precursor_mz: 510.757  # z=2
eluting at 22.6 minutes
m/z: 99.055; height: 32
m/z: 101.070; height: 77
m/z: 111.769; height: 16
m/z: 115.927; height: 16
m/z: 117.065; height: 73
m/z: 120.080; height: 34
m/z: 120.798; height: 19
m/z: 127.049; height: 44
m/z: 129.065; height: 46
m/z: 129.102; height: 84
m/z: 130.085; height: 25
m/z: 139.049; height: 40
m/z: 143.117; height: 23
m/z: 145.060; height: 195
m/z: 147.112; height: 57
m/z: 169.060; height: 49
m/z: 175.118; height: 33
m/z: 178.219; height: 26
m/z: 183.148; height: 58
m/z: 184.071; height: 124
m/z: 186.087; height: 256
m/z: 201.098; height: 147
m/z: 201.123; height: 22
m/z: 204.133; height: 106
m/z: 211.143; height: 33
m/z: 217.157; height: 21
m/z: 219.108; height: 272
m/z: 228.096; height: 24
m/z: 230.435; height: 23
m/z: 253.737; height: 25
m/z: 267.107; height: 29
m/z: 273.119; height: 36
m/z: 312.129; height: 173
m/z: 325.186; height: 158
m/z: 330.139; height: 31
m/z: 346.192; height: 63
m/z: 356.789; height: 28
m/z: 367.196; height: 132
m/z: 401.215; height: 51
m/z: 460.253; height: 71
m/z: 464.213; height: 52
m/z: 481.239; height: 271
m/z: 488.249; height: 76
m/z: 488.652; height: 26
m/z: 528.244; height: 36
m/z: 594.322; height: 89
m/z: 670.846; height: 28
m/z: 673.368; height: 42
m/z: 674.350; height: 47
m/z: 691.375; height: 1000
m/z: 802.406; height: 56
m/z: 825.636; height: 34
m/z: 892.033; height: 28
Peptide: GSGQPINYGK
ID confidence: confident
Monoisotopic mass: 1019.5036 Da
Bonds covered: 7 of 9
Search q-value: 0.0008
Organism: Flavobacterium johnsoniae
Observed mass: 1019.499 Da
Cleavage: one end was not made by the enzyme
Residues the ladder does not order: G1-S2, G3-Q4
Marked peaks: 147.112 is y1, 204.133 is y2, 367.196 is y3, 481.239 is y4, 594.322 is y5, 691.375 is y6, 346.192 is y6++, 145.060 is b2, 330.139 is b4, 129.102 is y1-H2O, 130.085 is y1-NH3, 464.213 is y4-NH3, 674.350 is y6-NH3, 802.406 is y7-NH3, 127.049 is b2-H2O, 184.071 is b3-H2O, 312.129 is b4-H2O, 117.065 is a2, 183.148 is internal PI-CO, 186.087 is internal GQ, 211.143 is internal PI, 273.119 is internal SGQ, 325.186 is internal PIN, 488.249 is internal PINY, 101.070 is Imm-Q

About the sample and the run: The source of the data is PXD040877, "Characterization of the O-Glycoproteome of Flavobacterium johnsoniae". The biological material was derived from Flavobacterium johnsoniae UW101. Digestion of the proteins employed trypsin. Mass spectrometer used: Orbitrap Fusion Lumos.